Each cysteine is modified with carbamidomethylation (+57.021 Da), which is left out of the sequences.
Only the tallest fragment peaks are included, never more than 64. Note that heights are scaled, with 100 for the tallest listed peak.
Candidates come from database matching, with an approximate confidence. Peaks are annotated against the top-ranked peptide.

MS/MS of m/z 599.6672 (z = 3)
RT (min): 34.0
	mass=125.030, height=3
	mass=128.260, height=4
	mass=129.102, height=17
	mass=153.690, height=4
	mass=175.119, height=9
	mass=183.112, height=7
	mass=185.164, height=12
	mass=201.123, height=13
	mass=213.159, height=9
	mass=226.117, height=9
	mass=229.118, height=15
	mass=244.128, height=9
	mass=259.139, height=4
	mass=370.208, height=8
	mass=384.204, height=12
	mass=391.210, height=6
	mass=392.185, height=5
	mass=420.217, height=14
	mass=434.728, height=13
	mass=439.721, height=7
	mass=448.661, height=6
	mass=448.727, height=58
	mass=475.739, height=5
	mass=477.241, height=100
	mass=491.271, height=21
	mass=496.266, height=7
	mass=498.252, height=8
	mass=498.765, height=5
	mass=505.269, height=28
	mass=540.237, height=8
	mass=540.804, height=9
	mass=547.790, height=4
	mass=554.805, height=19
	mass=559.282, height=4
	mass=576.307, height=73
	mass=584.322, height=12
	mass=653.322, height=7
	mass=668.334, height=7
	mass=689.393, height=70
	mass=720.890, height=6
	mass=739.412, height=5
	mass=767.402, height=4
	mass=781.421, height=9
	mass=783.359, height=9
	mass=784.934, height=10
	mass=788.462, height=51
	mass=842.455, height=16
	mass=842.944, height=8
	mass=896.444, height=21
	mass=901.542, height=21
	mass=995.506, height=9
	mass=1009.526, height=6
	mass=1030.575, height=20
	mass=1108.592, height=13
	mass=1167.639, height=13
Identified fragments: 175.119 -> y(1), 420.217 -> y(4), 477.241 -> y(5), 576.307 -> y(6), 689.393 -> y(7), 788.462 -> y(8), 901.542 -> y(9), 1030.575 -> y(10), 1167.639 -> y(11), 584.322 -> y(11)²⁺, 720.890 -> y(14)²⁺, 784.934 -> y(15)²⁺, 842.455 -> y(16)²⁺, 229.118 -> b(2), 767.402 -> b(7), 384.204 -> b(7)²⁺, 896.444 -> b(8), 448.727 -> b(8)²⁺, 1009.526 -> b(9), 505.269 -> b(9)²⁺, 1108.592 -> b(10), 554.805 -> b(10)²⁺, 259.139 -> y(2)-NH3, 559.282 -> y(6)-NH3, 439.721 -> b(8)-H2O²⁺, 496.266 -> b(9)-H2O²⁺, 201.123 -> a(2), 739.412 -> a(7), 185.164 -> internal IV-CO, 213.159 -> internal IV, 244.128 -> internal DK
Candidate: IDKSSVHEIVLVGGSTR
ID confidence: 99%
Other possibilities: none close
Calculated mass: 1795.9792 Da
Precursor error: +0.3 ppm
Matched intensity: 78%
Backbone bonds with an ion: 12 of 16
Protein's organism: Aspergillus brasiliensis

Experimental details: The sample comes from Aspergillus brasiliensis CBS 101740. Conditions of this sample: strain: CBS 101740; material: conidia; treatment: untreated control; dose: 0 J/cm2. Enzyme: trypsin. Analysis was carried out on Q Exactive HF.